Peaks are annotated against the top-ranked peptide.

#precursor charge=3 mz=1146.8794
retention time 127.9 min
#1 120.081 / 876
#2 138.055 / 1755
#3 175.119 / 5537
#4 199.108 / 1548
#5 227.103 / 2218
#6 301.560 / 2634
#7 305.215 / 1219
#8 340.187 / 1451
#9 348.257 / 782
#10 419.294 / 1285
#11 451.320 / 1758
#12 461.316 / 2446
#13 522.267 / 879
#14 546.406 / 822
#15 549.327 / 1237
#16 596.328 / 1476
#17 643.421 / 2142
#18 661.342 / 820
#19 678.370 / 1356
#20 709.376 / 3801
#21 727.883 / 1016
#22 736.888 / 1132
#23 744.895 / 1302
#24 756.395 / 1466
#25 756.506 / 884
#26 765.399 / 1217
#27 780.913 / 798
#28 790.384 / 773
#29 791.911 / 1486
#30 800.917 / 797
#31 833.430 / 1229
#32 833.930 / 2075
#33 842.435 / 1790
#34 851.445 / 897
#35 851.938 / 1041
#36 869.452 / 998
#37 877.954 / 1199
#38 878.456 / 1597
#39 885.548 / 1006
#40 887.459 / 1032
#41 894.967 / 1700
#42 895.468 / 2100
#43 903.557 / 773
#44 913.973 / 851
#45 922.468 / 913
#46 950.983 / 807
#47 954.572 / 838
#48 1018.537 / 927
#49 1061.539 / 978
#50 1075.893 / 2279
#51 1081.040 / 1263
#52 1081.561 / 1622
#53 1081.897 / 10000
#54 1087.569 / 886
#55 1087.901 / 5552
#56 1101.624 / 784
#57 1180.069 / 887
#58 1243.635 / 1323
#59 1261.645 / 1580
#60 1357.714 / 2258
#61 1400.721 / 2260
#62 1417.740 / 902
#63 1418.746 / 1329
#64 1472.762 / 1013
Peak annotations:
175.12,y1 +R
549.33,y4 +AFR
678.37,y5 +E
596.33,y10 2+
1417.74,y12 +PE
709.38,y12 2+
744.90,y13 2+ +A
461.32,b1 +[TMTpro]-R
903.56,b5
661.34,y5-NH3
790.38,y6-NH3
1061.54,y9-NH3
1400.72,y12-NH3
643.42,b3-H2O
756.51,b4-H2O
885.55,b5-H2O
1101.62,b7-H3PO4
1472.76,b11-H3PO4
736.89,b11-H3PO4 2+
765.40,b12-H3PO4 2+
800.92,b13-H3PO4 2+
546.41,a2
340.19,internal-PEL
120.08,imm F
305.22,intact tag
1418.75,y12 iso1
First choice: [TMTpro]-RLSLES[Phospho]EGANEGAT[Phospho]AAPELSALEEAFRR (confidence 0.45); alternatively [TMTpro]-RLS[Phospho]LESEGANEGAT[Phospho]AAPELSALEEAFRR (confidence 0.45)
Species: Mus musculus | Observed mass: 3437.616 Da

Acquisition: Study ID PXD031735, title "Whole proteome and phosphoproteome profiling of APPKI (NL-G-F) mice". The sample material stems from Mus musculus. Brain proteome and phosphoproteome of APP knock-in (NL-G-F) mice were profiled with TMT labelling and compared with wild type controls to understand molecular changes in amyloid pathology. Brains lysed, digested, labeled with 16 TMT tags and pooled; basic pH RP fractionation, 95% phosphopeptide enrichment and 5% whole proteome; nano-LC 2.5 h (proteome) or 4 h (phospho) gradient on Q Exactive HF. Recorded for this sample: material: brain. The digestion used trypsin. Spectra from Q Exactive HF, fragmentation method HCD.